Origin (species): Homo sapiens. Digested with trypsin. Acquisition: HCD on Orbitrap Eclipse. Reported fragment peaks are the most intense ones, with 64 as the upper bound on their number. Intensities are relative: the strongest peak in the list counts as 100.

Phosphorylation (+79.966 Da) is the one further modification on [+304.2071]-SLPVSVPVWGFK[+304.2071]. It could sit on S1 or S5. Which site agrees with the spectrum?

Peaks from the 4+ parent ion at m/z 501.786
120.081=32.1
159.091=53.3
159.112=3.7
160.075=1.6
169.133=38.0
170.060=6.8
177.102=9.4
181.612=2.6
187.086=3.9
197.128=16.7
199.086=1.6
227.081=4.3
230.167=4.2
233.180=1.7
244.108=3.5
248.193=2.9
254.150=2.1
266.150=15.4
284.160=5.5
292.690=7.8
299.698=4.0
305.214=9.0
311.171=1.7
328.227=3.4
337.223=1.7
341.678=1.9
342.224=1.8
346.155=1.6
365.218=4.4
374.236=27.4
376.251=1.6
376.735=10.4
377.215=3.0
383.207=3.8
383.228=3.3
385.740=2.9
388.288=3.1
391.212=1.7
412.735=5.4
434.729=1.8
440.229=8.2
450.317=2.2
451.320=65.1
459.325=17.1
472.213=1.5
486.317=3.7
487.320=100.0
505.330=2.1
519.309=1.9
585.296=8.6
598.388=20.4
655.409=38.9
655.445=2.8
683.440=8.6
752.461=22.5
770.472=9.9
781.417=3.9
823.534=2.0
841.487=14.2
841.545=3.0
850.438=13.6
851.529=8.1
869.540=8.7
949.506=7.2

Site: S1. Peptide: [+304.2071]-S[+79.9663]LPVSVPVWGFK[+304.2071]. Compatible with b1 at 472.213, b2 at 585.296 and b4 at 781.417: S1. Not compatible: S5.

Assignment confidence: 99%
Interpreted peaks: 451.320 [y1 +K[+304.2071]], 598.388 [y2 +F], 299.698 [y2²⁺], 655.409 [y3 +G], 841.487 [y4 +W], 519.309 [y6²⁺ +PV], 472.213 [b1 +[+304.2071]-S[+79.9663]], 585.296 [b2 +L], 781.417 [b4 +PV], 412.735 [y4-NH3²⁺], 487.320 [b2-H3PO4], 683.440 [b4-H3PO4], 770.472 [b5-H3PO4], 850.438 [b5-H2O], 869.540 [b6-H3PO4], 949.506 [b6-H2O], 169.133 [int. PV-CO], 197.128 [int. PV], 244.108 [int. WG], 266.150 [int. PVS-H2O], 284.160 [int. PVS], 383.207 [int. PVW], 383.228 [int. PVSV], 440.229 [int. PVWG], 120.081 [imm(F)], 159.091 [imm(W)], 305.214 [cleaved tag]